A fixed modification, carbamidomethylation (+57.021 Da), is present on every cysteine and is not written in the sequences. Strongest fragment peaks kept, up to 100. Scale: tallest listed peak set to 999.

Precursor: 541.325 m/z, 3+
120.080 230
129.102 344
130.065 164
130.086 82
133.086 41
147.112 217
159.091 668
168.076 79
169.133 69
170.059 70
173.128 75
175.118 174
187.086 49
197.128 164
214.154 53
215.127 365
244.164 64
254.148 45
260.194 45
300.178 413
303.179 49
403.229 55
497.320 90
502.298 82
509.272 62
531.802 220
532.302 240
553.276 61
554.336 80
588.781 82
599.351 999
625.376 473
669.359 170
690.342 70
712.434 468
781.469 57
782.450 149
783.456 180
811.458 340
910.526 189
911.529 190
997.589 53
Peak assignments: 175.12 (y1 +R), 403.23 (y3 +ID), 502.30 (y4 +V), 599.35 (y5 +P), 300.18 (y5^2), 712.43 (y6 +L), 997.59 (y8 +WV), 497.32 (b4), 625.38 (b5 +Q), 811.46 (b6 +W), 910.53 (b7 +V), 169.13 (PV-CO internal), 197.13 (PV internal), 159.09 (imm(W)), 911.53 (b7 isotope)
Candidate peptides:
1. RNLLQWVLPVIDR	confident, 99%
Mods: none
Calculated monoisotopic mass: 1620.9464 Da
Backbone bonds with an ion: 8 of 12
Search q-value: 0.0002
Protein match: Coatomer subunit delta (NEZAVI_LOCUS6354, A0A9P0MI55)

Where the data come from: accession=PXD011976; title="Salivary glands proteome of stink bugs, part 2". Derived from Nezara viridula. Sample details: material: salivary glands; sex and stage: mature female; extract: soluble protein extract, trypsin digest. Digestion enzyme: trypsin. MS used: Q Exactive Plus.